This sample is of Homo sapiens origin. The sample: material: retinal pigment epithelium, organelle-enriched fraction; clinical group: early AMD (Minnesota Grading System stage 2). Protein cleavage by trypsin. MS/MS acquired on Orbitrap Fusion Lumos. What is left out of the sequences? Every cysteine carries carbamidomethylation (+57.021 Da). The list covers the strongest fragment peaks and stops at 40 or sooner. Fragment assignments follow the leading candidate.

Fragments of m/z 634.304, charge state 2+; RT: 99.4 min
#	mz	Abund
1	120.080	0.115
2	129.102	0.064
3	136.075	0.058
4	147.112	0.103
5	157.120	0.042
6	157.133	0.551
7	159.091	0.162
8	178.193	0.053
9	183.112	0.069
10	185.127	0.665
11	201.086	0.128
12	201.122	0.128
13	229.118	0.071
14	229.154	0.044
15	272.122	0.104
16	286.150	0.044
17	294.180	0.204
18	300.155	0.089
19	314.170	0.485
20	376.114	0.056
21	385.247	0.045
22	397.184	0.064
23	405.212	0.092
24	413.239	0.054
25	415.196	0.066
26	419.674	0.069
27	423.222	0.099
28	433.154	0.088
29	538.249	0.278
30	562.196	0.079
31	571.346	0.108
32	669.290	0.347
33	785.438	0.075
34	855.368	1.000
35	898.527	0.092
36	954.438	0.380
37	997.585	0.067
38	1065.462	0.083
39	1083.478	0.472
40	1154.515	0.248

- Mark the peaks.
  147.112 y1, 294.180 y2, 423.222 y3, 538.249 y4, 669.290 y5, 855.368 y6, 954.438 y7, 1083.478 y8, 1154.515 y9, 185.127 b2, 314.170 b3, 413.239 b4, 129.102 y1-H2O, 405.212 y3-H2O, 419.674 y6-NH3^2, 1065.462 y8-H2O, 157.133 a2, 201.086 internal AE, 201.122 internal EV-CO, 229.118 internal EV, 300.155 internal AEV, 376.114 internal MDE, 397.184 internal EVW-H2O, 415.196 internal EVW, 433.154 internal WMD, 562.196 internal WMDE, 120.080 imm. F, 159.091 imm. W

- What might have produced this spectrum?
  LAEVWMDEFK, 0.99

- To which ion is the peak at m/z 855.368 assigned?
  The m/z 855.368 peak is y6, meaning the last 6 residues (WMDEFK), charge 1+.

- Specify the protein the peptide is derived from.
  Polypeptide N-acetylgalactosaminyltransferase 1 (GALNT1, Q10472), residues 369 to 378 (other genes whose proteins hold it: 1).